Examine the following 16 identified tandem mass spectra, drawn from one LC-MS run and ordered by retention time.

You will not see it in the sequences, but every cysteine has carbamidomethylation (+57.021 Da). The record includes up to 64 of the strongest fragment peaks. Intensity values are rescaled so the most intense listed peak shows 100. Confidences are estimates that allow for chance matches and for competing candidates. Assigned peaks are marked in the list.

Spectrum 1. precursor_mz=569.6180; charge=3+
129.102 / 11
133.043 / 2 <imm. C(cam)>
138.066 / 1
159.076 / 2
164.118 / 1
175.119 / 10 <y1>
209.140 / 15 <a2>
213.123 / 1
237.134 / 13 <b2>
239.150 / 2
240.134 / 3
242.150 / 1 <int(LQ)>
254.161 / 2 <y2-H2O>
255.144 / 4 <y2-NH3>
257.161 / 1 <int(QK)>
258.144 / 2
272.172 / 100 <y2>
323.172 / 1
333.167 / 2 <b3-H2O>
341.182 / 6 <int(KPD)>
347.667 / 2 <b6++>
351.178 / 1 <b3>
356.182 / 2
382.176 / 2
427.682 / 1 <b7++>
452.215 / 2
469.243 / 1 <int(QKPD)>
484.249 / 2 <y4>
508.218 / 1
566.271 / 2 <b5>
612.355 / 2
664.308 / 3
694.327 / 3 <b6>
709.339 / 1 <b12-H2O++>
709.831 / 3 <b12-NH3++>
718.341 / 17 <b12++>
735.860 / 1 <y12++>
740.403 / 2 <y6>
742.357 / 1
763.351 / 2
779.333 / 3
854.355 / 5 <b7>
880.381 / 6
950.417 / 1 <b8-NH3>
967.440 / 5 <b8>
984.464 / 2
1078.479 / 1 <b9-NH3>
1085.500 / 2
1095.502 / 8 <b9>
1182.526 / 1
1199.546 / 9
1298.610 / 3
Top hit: HVNTNQCLQKPDPR
Reliability: 0.99

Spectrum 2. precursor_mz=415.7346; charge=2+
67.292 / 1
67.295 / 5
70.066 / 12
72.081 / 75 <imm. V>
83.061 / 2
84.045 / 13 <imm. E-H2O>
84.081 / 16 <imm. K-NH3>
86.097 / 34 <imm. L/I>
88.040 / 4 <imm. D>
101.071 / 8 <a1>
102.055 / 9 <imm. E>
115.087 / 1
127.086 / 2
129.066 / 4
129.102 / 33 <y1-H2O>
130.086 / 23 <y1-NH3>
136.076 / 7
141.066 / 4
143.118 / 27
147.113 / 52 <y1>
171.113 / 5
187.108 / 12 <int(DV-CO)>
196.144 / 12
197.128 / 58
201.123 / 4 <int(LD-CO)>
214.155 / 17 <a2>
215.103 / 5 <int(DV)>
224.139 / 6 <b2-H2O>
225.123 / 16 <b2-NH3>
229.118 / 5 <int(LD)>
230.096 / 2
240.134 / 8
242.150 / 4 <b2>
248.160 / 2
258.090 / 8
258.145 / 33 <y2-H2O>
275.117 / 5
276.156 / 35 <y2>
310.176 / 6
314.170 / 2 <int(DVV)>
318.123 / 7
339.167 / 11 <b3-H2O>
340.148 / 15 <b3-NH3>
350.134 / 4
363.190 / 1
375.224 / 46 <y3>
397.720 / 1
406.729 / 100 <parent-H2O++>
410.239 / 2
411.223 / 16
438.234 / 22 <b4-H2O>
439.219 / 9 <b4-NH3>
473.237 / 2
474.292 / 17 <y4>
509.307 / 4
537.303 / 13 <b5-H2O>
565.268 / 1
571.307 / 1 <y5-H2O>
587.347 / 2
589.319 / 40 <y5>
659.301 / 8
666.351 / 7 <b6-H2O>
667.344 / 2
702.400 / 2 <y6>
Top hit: QLDVVEK
Reliability: 0.99

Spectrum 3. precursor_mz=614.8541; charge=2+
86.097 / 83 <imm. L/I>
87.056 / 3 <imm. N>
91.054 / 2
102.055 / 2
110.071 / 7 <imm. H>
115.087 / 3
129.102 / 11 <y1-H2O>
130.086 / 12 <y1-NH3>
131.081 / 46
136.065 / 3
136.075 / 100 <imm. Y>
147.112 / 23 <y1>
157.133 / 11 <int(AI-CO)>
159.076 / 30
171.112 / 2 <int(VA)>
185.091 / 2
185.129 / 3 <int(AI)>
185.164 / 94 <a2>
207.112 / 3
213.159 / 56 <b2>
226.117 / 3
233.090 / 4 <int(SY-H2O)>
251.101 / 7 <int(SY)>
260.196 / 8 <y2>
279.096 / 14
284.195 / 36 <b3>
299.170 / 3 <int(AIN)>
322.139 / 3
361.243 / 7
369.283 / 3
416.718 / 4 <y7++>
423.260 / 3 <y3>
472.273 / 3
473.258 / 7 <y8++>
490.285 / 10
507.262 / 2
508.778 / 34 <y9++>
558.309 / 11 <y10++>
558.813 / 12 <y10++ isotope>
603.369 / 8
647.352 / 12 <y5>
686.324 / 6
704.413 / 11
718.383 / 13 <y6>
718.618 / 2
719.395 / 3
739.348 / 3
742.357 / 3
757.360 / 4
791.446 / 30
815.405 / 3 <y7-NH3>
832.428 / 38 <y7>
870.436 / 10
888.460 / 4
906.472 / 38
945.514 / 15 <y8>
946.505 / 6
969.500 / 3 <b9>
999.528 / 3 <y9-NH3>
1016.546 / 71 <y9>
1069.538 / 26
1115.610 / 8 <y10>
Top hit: IVAINAHSYLK
Reliability: 0.99
Probably mixed in: SAYDSTIETLK, 2+, precursor 614.31. Ions: b2 = 159.076, b3 = 322.139, y3 = 361.243, y4 = 490.285, y5 = 603.369, y6 = 704.413, y7 = 791.446, y8 = 906.472, y9 = 1069.538

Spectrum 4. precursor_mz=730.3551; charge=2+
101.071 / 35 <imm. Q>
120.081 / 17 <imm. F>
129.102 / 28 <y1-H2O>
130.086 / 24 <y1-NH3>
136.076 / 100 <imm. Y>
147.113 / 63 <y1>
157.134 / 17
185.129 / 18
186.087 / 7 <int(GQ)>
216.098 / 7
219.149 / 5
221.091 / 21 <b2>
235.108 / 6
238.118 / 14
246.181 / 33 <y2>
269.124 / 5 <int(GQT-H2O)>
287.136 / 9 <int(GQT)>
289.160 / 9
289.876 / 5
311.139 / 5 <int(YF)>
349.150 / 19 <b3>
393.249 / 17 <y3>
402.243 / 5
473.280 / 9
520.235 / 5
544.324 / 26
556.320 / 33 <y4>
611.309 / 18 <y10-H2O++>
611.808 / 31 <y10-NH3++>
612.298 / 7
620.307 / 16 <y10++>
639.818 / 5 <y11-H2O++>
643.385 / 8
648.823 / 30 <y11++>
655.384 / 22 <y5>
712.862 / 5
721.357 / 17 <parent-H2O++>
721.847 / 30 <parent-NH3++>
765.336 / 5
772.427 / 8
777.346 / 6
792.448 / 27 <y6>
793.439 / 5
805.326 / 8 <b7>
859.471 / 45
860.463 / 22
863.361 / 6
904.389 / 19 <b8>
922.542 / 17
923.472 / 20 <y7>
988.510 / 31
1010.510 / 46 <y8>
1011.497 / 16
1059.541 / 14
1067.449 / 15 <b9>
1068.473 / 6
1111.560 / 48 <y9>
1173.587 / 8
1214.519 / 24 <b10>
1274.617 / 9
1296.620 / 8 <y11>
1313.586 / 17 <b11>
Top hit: YGQTSMHVYFVK
Reliability: 0.99

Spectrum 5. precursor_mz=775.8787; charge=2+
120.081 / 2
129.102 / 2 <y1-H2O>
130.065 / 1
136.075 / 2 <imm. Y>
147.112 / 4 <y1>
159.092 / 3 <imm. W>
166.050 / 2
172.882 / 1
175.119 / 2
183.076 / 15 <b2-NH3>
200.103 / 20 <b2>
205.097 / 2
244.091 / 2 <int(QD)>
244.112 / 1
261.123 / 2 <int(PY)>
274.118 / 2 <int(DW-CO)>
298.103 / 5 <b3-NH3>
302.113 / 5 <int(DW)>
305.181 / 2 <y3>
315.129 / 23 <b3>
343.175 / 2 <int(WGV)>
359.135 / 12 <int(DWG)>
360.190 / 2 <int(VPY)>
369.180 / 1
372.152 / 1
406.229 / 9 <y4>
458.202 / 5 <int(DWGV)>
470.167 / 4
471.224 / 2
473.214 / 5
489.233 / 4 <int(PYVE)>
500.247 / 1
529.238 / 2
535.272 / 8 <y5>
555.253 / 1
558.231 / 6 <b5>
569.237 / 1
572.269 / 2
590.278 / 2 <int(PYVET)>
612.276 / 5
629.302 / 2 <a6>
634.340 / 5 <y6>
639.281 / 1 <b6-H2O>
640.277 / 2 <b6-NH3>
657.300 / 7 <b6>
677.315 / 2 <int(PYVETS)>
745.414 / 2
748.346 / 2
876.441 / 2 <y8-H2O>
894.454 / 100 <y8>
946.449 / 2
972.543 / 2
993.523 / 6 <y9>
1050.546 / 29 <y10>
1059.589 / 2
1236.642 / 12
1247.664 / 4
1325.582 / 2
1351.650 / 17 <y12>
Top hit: AQDWGVPYVETSAK
Reliability: 0.99

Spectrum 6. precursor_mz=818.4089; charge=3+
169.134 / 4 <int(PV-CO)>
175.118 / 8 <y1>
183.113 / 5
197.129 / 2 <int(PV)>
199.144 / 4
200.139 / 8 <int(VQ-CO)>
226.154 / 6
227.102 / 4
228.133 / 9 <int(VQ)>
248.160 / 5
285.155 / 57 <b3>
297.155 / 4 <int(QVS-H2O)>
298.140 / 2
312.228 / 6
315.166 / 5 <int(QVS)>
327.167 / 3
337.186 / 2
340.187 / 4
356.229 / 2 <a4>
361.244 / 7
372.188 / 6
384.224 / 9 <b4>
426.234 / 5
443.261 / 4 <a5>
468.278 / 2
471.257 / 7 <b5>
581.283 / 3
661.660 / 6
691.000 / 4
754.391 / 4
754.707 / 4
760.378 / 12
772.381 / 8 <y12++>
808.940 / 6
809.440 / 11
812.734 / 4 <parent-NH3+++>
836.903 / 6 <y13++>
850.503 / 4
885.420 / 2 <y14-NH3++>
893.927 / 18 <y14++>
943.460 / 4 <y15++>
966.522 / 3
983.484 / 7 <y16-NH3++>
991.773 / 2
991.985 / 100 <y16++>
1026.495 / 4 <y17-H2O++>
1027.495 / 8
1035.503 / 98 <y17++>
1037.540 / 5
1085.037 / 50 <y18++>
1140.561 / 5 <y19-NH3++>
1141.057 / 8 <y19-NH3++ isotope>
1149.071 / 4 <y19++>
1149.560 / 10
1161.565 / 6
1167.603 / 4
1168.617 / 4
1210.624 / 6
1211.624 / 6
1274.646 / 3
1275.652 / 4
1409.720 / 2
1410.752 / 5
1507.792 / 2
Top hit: GVQVSPVNECAVINGRPWWER
Reliability: 0.90

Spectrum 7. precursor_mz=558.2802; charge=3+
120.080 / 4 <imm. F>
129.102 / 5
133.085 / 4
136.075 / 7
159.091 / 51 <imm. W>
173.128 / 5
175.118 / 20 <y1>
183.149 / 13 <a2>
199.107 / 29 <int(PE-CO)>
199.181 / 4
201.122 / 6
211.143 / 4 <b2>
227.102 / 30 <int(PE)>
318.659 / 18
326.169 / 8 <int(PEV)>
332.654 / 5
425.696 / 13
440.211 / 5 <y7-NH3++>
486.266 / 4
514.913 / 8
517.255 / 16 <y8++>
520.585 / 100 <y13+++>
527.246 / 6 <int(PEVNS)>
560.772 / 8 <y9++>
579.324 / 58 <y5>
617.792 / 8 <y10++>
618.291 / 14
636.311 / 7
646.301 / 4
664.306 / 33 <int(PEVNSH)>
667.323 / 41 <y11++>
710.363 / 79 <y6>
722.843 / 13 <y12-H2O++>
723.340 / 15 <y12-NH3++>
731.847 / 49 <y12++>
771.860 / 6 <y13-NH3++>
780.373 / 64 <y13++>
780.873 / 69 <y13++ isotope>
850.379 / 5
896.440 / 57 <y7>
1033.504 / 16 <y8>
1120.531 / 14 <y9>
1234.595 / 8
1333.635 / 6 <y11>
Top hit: IPEVNSHWMGSFIR
Reliability: 0.99

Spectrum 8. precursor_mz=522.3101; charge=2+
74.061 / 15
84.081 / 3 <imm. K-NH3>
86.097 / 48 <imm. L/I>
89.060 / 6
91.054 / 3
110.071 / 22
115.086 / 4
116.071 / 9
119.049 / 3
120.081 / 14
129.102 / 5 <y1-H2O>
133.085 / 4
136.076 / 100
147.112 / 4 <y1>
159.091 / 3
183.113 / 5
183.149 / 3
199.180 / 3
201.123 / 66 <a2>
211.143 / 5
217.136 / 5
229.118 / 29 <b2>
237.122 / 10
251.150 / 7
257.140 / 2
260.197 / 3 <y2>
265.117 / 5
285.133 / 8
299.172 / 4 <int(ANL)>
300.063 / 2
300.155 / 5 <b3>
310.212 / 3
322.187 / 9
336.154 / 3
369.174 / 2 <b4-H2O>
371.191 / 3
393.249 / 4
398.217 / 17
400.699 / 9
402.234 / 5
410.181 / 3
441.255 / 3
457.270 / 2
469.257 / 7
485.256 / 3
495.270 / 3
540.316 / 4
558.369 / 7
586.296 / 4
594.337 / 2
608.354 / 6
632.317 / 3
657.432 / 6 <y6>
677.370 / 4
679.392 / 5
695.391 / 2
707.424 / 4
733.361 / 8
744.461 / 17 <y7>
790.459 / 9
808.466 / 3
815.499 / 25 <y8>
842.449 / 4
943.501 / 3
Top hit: DLASVANLLK
Reliability: 0.99

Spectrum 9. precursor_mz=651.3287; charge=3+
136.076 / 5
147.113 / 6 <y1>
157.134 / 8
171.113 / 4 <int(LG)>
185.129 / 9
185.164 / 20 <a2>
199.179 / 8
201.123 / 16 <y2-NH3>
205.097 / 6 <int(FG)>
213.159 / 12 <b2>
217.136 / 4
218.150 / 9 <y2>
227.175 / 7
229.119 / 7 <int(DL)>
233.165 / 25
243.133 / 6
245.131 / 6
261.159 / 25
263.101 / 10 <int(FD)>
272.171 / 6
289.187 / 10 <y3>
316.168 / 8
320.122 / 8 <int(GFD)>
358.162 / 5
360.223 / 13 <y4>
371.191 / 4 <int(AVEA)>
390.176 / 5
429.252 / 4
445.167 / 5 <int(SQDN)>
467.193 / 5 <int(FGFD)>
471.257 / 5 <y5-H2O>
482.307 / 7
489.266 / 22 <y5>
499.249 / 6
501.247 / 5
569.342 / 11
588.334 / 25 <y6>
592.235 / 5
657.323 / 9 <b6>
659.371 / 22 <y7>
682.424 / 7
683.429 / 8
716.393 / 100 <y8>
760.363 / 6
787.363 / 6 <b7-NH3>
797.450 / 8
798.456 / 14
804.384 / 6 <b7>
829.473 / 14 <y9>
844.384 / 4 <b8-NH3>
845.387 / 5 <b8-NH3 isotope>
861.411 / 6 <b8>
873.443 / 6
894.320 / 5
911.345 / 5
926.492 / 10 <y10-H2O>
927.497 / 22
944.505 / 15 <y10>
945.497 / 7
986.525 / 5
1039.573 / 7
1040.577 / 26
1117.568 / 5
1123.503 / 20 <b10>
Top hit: LVSQDNFGFDLGAVEAAAK
Reliability: 0.99
Probably mixed in: FLLEDISPIPR, 2+, precursor 650.37. Ions: b2 = 261.159, y2 = 272.171, y4 = 482.307, y5 = 569.342, y6 = 682.424, y7 = 797.450, y9 = 1039.573

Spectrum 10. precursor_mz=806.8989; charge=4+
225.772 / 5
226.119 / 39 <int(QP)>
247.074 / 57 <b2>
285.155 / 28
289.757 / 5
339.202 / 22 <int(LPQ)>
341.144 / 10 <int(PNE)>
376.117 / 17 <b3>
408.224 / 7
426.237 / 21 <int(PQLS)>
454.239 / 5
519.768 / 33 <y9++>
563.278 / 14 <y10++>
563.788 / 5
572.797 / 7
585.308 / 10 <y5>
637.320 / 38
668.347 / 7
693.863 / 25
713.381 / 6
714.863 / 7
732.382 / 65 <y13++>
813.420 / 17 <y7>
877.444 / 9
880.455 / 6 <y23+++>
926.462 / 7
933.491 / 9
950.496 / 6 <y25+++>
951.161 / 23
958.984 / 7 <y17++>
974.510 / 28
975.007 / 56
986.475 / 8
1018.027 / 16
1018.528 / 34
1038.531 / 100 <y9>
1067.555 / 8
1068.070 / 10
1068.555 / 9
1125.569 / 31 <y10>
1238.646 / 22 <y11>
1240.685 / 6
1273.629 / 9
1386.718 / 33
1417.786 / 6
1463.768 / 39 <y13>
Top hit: DMEPLGWIHTQPNELPQLSPQDITTHAR
Reliability: 0.90

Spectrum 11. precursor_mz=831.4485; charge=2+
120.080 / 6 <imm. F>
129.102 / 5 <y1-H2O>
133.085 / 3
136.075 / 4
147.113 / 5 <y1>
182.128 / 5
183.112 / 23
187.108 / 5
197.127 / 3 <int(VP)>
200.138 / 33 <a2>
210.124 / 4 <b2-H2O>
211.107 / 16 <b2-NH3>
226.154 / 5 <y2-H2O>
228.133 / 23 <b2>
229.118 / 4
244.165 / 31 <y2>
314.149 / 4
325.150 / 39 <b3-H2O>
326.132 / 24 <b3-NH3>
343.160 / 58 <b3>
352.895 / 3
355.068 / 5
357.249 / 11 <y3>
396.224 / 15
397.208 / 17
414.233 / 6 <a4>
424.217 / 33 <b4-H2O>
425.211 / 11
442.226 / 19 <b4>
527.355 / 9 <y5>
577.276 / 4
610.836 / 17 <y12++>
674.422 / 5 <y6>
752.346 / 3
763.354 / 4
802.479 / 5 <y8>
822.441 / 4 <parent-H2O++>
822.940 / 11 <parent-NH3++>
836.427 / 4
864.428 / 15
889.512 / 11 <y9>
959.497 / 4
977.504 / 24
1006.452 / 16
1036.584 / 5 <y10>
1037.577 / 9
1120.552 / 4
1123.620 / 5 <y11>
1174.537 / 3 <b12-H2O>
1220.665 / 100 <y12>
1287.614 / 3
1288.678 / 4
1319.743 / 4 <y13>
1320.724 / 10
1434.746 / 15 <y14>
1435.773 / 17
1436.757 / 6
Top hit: QVDVPSFSGAFGILPK
Reliability: 0.99

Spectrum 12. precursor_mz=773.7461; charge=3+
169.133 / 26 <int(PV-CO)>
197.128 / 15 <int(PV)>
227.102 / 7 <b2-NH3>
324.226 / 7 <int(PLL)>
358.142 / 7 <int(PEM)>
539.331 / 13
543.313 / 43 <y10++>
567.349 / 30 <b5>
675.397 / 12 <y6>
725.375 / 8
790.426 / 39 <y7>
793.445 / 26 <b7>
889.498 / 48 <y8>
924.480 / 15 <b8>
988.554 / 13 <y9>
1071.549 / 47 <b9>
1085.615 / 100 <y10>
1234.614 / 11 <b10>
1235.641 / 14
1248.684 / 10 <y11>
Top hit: KDPLLPEMFYPVVDSNITIK
Reliability: 0.90

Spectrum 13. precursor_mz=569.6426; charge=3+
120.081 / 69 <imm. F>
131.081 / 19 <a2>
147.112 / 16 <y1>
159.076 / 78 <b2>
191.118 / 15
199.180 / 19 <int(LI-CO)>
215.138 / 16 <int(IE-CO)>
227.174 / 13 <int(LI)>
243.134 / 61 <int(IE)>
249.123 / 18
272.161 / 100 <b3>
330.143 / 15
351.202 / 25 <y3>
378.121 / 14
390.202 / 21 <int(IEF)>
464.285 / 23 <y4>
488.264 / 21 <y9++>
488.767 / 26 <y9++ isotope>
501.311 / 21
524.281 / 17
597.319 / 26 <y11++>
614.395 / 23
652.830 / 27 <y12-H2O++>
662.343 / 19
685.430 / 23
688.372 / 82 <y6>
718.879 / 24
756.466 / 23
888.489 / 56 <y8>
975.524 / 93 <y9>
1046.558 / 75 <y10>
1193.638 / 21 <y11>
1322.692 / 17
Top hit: TGLIEFASSLSHLGFK
Reliability: 0.99
Probably mixed in: SETVVYEAAAALVNLR, 3+, precursor 569.31. Ions: y4 = 501.311, y5 = 614.395, y6 = 685.430, y7 = 756.466

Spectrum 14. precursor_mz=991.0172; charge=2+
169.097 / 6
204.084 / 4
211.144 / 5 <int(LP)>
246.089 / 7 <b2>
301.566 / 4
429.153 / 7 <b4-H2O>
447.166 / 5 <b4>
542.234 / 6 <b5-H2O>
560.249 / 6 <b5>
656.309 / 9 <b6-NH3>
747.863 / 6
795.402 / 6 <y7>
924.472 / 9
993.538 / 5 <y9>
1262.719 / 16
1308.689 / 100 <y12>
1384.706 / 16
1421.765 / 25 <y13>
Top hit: NMNSLLPFAVVGSTEFVR
Reliability: 0.90

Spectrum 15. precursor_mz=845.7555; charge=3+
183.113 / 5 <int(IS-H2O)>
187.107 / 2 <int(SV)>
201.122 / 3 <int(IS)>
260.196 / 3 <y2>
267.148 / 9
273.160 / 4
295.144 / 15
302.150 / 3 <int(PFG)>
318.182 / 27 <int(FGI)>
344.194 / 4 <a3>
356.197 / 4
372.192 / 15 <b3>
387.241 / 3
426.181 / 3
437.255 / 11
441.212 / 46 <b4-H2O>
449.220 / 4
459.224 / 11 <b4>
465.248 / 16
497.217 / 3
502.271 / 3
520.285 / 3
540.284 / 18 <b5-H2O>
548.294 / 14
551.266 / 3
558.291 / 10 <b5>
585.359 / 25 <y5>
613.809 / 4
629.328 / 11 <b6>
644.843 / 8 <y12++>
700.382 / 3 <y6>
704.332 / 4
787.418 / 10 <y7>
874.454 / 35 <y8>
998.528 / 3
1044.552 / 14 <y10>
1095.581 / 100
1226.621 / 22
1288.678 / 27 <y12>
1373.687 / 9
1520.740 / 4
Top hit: (pyro)-QFISVASSIDESPFGISSDPEVLK
Reliability: 0.90

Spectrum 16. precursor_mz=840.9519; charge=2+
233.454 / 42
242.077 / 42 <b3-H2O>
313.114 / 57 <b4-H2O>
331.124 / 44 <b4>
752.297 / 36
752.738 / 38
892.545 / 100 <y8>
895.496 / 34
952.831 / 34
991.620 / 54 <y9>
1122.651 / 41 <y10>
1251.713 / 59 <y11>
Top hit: DGSAVEMVGLLYSVLK
Reliability: 0.90

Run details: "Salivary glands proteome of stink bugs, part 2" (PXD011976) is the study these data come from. The biological source of the sample is Nezara viridula. Salivary gland proteomes of two phytophagous stink bugs, the invasive brown marmorated stink bug and the native southern green stink bug, were characterised by LC-MS/MS to compare salivary protein functions relevant to plant-insect interactions. This part of the dataset holds the southern green stink bug sample. Digest: trypsin. The measurements were made on Q Exactive Plus.